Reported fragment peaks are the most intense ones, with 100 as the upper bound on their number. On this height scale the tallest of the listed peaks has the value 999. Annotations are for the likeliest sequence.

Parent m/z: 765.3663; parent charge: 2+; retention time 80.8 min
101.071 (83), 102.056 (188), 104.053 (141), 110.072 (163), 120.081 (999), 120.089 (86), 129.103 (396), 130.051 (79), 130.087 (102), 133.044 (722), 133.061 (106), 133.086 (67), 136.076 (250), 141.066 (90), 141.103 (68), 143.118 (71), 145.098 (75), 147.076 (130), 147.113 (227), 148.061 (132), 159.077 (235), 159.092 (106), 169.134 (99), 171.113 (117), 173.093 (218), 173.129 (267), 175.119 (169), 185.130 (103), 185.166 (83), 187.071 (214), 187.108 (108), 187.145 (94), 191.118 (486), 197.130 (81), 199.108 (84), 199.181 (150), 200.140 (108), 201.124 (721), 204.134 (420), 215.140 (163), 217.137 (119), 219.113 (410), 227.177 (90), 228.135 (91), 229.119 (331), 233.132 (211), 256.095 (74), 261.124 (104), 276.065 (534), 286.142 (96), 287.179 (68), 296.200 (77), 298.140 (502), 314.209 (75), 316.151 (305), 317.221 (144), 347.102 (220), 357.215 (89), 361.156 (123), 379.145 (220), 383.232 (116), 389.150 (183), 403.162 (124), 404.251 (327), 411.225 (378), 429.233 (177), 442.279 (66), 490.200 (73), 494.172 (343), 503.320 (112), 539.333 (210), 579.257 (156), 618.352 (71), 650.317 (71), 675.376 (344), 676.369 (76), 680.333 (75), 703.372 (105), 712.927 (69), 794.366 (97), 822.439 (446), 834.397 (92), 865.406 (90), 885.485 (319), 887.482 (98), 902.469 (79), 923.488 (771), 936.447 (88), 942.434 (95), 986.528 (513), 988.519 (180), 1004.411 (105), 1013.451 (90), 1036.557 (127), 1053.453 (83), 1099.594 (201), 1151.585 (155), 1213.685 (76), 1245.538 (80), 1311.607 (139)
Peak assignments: 147.11 y1 +K, 204.13 y2 +G, 317.22 y3 +I, 404.25 y4 +S, 503.32 y5 +V, 618.35 y6 +D, 675.38 y7 +G, 822.44 y8 +F, 923.49 y9 +T, 1036.56 y10 +I, 1151.59 y11 +D, 1311.61 y12 +C[+57.0215], 219.11 b2 +FA, 379.15 b3 +C[+57.0215], 494.17 b4 +D, 129.10 y1-H2O, 130.09 y1-NH3, 187.11 y2-NH3, 191.12 a2, 347.10 int AC[+57.0215]D, 357.22 int VSIG, 389.15 int C[+57.0215]DI, 490.20 int C[+57.0215]DIT, 120.08 imm(F), 133.04 imm(C(cam))
Peptide: FAC[+57.0215]DITFGDVSIGK, 0.99
Elemental formula: C68H104N16O22S
Error: -3.4 ppm
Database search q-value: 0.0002
Precursor neutral mass: 1528.718 Da
Stretches of unproven order: F1-A2

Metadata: Organism of origin: Marchantia polymorpha. The enzyme used for digestion was trypsin. Acquired on Q Exactive with HCD.